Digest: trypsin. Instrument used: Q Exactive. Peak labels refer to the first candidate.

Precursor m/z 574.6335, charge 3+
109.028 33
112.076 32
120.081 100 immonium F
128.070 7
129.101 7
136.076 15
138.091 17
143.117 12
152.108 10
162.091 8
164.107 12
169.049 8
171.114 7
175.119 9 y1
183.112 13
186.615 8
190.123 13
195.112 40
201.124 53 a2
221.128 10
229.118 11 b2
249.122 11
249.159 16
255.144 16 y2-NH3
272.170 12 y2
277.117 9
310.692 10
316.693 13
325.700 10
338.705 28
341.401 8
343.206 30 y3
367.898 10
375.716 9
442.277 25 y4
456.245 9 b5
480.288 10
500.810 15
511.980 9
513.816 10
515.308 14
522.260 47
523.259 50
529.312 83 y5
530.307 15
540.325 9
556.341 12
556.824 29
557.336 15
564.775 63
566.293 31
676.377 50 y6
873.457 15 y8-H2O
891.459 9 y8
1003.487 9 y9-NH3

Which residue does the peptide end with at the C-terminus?
That is arginine (R).

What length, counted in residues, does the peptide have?
16 residues.

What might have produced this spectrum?
EVAVGVFENTFSVAPR (very high, 99%)

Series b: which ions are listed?
b2 and b5.